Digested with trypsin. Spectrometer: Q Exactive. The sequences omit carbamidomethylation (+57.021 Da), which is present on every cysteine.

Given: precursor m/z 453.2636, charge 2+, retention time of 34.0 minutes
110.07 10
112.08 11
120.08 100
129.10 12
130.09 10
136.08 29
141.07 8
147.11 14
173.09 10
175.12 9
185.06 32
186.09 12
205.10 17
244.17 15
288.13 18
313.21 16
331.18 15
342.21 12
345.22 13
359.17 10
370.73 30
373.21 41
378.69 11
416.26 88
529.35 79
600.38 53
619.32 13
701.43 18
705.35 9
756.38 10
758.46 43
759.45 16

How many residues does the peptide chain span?
9 residues long.

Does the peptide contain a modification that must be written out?
Negative.

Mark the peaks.
175.12 → y1 +R
345.22 → y3 +AV
416.26 → y4 +A
529.35 → y5 +I
600.38 → y6 +A
701.43 → y7 +T
758.46 → y8 +G
205.10 → b2 +FG
342.21 → y7-H2O++
370.73 → y8-H2O++
288.13 → b3-H2O
359.17 → b4-H2O
173.09 → int(TA)
120.08 → immonium F

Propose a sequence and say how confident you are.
{"FGTAIAAVR": 0.99}

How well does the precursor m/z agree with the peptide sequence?
The error is -0.4 ppm relative to the theoretical m/z of 453.2638.

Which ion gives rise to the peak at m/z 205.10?
What appears at m/z 205.10 is b2, namely the first 2 residues (FG), charge 1+.